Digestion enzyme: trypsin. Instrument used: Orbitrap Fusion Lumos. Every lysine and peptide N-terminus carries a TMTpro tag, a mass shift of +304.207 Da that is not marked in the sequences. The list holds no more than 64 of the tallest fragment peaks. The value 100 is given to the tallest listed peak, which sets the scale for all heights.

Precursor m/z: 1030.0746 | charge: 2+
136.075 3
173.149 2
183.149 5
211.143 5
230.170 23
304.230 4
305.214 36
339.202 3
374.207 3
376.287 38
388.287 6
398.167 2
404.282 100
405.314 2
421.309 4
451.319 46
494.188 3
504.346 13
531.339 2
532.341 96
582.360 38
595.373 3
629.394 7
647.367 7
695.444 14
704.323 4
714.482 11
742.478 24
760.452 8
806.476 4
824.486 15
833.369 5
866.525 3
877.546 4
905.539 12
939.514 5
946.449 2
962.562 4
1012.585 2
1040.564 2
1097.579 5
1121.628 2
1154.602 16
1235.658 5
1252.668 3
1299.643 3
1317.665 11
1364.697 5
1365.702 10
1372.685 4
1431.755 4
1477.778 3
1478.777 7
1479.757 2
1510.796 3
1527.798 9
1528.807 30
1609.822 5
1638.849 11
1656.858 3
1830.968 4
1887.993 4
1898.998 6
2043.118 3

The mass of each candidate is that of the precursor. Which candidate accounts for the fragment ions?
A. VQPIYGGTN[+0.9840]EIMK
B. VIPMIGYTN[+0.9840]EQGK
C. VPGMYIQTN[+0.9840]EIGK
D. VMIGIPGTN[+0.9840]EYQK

VQPIYGGTN[+0.9840]EIMK, choice A.

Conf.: firm, 99%
What each peak is:
404.282  b1
532.341  b2
451.319  y1
376.287  a1
582.360  y2
305.214  tag ion
742.478  b4
1154.602  y8
824.486  y4
695.444  y3
504.346  a2
905.539  b5
1638.849  y12-NH3
1317.665  y9
714.482  a4
1527.798  y11
629.394  b3
1097.579  y7
183.149  int. PI-CO
939.514  y5
1364.697  b10
1235.658  b9
211.143  int. PI
877.546  a5
806.476  y4-H2O
962.562  b6
136.075  immonium Y
339.202  int. QPI
374.207  int. PIY
1477.778  b11
1040.564  y6